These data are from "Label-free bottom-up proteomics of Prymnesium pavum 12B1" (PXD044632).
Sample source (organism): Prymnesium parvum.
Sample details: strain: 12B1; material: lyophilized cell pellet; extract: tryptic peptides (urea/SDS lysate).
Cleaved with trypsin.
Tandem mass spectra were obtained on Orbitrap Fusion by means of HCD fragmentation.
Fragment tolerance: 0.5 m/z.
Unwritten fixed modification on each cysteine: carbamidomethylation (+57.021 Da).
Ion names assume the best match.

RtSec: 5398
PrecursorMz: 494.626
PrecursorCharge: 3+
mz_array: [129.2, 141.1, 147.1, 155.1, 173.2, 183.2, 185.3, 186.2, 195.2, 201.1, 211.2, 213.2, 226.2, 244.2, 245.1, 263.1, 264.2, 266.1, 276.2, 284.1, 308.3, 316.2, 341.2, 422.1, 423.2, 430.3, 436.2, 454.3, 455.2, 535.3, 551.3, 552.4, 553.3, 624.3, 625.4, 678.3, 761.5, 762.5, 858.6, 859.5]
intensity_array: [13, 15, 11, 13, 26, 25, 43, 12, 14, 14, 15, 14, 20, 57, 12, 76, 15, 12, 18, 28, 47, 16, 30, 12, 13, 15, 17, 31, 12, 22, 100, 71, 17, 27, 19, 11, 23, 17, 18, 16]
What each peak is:
147.1 y1
244.2 y2
454.3 y4
551.3 y5
276.2 y5(2+)
761.5 y7
858.6 y8
430.3 y8(2+)
213.2 b2
624.3 b7
129.2 y1-H2O
226.2 y2-H2O
195.2 b2-H2O
535.3 b6-H2O
185.3 a2
455.2 y4 M+1
Match: VLGPADAPPLPPLPK
Reliability: confident, 99%
Alternative assignments: nothing close
Modifications: none | Theoretical neutral mass: 1480.8654 Da | Matched intensity: 44% | Backbone bonds with an ion: 7 of 14 | Observed mass: 1480.856 Da | Residues the ladder does not order: V1-L2, G3-A7, P9-L10, P12-L13